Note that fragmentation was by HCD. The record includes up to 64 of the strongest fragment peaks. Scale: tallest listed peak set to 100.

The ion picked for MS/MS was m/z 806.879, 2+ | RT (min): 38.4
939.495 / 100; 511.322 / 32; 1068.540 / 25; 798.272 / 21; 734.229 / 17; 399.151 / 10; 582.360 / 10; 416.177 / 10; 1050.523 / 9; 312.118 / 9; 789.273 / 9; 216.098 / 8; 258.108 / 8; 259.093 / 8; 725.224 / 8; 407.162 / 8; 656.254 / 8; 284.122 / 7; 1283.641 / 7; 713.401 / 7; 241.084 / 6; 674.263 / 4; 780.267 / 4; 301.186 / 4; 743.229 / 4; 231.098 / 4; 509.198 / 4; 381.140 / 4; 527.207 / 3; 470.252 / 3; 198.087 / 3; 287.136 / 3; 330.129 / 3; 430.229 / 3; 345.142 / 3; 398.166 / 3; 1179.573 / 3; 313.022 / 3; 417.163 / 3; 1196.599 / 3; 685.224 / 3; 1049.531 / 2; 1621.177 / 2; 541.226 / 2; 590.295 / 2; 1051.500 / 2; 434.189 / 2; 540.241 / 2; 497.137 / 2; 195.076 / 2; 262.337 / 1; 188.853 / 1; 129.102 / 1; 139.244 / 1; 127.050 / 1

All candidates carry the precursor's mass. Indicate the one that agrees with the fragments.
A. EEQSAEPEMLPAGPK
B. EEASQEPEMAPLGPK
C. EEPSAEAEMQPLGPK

Pick B, EEASQEPEMAPLGPK.

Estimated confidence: firm, 99%
Peak annotations: 939.495 [y9], 511.322 [y5], 1068.540 [y10], 399.151 [b4-H2O], 582.360 [y6], 416.177 [int EASQ], 1050.523 [y10-H2O], 312.118 [b3-H2O], 216.098 [int SQ], 258.108 [int QE], 259.093 [b2], 656.254 [b6-H2O], 1283.641 [y12], 713.401 [y7], 241.084 [b2-H2O], 674.263 [b6], 301.186 [y3], 231.098 [a2], 527.207 [b5-H2O], 470.252 [y9++], 198.087 [int SQ-H2O], 287.136 [int ASQ], 330.129 [b3], 345.142 [int SQE], 1179.573 [y11-NH3], 417.163 [b4], 1196.599 [y11], 590.295 [y11-NH3++], 1051.500 [y10-NH3], 129.102 [y1-H2O]